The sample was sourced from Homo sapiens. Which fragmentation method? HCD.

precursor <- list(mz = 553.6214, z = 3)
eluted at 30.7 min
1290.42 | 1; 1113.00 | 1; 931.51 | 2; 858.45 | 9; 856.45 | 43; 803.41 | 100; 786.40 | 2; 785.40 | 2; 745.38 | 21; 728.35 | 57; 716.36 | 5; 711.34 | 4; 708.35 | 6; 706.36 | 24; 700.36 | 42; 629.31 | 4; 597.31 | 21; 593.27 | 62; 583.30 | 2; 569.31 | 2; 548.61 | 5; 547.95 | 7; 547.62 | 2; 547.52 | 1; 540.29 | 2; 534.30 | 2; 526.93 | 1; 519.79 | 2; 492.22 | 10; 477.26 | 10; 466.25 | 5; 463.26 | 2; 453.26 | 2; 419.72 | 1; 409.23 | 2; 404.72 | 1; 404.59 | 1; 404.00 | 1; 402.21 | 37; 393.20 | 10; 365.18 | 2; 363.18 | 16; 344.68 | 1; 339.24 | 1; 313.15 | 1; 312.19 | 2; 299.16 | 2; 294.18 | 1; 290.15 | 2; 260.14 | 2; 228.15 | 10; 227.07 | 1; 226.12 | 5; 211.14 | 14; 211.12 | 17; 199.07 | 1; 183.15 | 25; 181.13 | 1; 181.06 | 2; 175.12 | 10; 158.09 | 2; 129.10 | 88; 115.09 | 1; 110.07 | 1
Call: ARPQSGMKPLTEGMR
Reliability: high, 99%
Modified residues: none | Theoretical neutral mass: 1657.8392 Da | Share of listed intensity explained: 77% | From protein: Diphthine methyltransferase (DPH7, Q9BTV6) | Position in protein: 390-404 | Organism: Homo sapiens | Precursor neutral mass: 1657.842 Da
Annotation:
mz,ion
158.09,y1-NH3+
175.12,y1+
183.15,int(PL-CO)
211.12,b2-NH3+
211.14,int(PL)
226.12,int(PQ)
228.15,b2+
260.14,int(MK)
290.15,b6-H2O++
294.18,int(PLT-H2O)
299.16,b6++
312.19,int(PLT)
313.15,int(PQS)
339.24,int(KPL)
344.68,y6-H2O++
363.18,y3+
393.20,y7-H2O++
402.21,y7++
419.72,b8-H2O++
453.26,b4+
466.25,y8++
477.26,b9++
492.22,y4+
540.29,b5+
547.62,p-H2O+++
547.95,p-NH3+++
569.31,a6+
593.27,y5+
597.31,b6+
629.31,int(PQSGMK)
700.36,a7+
706.36,y6+
716.36,y13++
728.35,b7+
785.40,y7-H2O+
803.41,y7+
856.45,b8+
931.51,y8+